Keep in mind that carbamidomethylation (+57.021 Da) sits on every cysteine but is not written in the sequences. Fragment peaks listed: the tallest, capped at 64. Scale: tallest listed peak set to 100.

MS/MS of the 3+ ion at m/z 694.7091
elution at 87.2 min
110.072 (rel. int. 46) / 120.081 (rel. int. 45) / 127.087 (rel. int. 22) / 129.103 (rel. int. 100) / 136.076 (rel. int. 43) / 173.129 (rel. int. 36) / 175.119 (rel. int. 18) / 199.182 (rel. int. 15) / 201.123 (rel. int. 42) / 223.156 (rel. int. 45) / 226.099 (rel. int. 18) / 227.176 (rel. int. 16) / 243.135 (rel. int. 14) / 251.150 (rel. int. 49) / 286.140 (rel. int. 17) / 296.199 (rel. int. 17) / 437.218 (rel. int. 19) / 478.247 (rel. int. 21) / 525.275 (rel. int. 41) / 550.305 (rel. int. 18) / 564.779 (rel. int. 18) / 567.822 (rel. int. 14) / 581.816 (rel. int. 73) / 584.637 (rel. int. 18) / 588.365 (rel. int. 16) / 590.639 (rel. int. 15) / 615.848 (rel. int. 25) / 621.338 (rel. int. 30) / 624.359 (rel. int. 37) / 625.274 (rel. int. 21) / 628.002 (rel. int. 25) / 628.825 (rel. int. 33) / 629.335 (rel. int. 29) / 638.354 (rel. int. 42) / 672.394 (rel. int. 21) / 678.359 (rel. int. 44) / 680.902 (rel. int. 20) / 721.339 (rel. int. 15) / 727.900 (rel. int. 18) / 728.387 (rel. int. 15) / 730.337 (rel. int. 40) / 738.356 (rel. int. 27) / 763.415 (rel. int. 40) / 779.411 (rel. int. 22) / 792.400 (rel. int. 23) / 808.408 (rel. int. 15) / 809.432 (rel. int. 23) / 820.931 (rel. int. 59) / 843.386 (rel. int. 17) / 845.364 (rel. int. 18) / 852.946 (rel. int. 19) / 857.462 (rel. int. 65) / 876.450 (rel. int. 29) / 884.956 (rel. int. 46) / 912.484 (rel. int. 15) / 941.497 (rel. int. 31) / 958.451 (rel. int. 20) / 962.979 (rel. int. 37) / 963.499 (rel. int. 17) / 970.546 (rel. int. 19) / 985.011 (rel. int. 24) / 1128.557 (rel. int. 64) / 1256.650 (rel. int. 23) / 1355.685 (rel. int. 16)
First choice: LSLQDAVVKGLIDHDMATR (confidence 0.99)
Modified residues: none | Calculated mass: 2081.0939 Da | Share of listed intensity explained: 40% | Taxon: Pogona vitticeps | Measured neutral mass: 2081.105 Da | Order not shown by the fragments: G10-L11, H14-D15, M16-T18
Matched peaks:
m/z 175.12: y(1)
m/z 478.25: y(4)
m/z 730.34: y(6)
m/z 845.36: y(7)
m/z 958.45: y(8)
m/z 1128.56: y(10)
m/z 564.78: y(10) 2+
m/z 1256.65: y(11)
m/z 628.83: y(11) 2+
m/z 678.36: y(12) 2+
m/z 727.90: y(13) 2+
m/z 763.42: y(14) 2+
m/z 820.93: y(15) 2+
m/z 884.96: y(16) 2+
m/z 941.50: y(17) 2+
m/z 628.00: y(17) 3+
m/z 985.01: y(18) 2+
m/z 201.12: b(2)
m/z 876.45: y(16)-NH3 2+
m/z 296.20: b(3)-H2O
m/z 809.43: b(8)-NH3
m/z 173.13: a(2)
m/z 286.14: int. DAV
m/z 110.07: Imm-H

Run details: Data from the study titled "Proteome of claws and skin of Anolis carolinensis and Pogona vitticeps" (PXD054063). Organisms in this study: Anolis carolinensis and Pogona vitticeps. The sample: material: back skin. The peptides result from digestion with trypsin. The measurements used Orbitrap Exploris 480 as the mass spectrometer and HCD for fragmentation.